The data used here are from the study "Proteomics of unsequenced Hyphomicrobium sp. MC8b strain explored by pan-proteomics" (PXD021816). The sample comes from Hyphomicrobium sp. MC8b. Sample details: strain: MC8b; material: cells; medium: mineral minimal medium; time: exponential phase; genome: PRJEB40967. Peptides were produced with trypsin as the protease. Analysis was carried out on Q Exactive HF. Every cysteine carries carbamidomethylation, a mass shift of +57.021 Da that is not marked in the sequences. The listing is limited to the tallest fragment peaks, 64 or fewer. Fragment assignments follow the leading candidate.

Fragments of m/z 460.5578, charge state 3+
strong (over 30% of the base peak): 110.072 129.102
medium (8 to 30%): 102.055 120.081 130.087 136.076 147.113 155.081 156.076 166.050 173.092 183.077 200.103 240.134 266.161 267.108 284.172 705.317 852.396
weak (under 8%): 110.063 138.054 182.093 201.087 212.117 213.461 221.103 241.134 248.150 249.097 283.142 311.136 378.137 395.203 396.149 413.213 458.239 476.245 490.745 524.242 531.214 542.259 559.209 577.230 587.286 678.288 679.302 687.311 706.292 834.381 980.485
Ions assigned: [(147.113, "y1"), (284.172, "y2"), (413.213, "y3"), (542.259, "y4"), (705.317, "y5"), (852.396, "y6"), (980.485, "y7"), (490.745, "y7^2"), (200.103, "b2"), (129.102, "y1-18"), (130.087, "y1-17"), (266.161, "y2-18"), (395.203, "y3-18"), (524.242, "y4-18"), (687.311, "y5-18"), (834.381, "y6-18"), (182.093, "b2-18"), (183.077, "b2-17"), (173.092, "internal AE-28"), (201.087, "internal AE"), (249.097, "internal EH-18"), (267.108, "internal EH"), (396.149, "internal EEH"), (102.055, "immonium E"), (110.072, "immonium H"), (120.081, "immonium F"), (136.076, "immonium Y")]
Top hit: AQAEKFYEEHK [very strong]
PTMs: none
Formula: C62H90N16O20
Calculated mass: 1378.6517 Da
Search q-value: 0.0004
Residues the ladder does not order: A1-Q2, A3-E4